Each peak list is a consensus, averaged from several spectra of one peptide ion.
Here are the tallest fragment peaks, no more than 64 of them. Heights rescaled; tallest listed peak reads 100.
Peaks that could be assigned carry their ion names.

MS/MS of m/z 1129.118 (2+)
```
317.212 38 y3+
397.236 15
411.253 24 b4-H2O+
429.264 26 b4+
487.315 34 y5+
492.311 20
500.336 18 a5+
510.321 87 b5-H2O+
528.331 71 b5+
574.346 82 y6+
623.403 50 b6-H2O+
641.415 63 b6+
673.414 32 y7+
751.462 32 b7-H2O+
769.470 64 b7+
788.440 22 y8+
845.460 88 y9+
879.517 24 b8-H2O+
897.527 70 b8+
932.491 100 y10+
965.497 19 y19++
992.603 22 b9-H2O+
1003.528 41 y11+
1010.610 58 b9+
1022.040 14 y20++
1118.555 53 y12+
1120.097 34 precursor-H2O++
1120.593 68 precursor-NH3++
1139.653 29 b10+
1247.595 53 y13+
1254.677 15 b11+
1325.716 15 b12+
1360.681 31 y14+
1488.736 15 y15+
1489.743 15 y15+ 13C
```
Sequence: LTITVLQQLEDASGDVSGLAVK
Certainty: 99%
Mods: none | Molecular formula: C98H169N25O35 | Calculated mass: 2256.2213 Da | Matched intensity: 98% | Bonds covered: 17 of 21 | Order not fixed by the main ion series: L1-T2, G18-L19, A20-K22

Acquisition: Organism of origin: Zea mays. Note that fragmentation was by CID.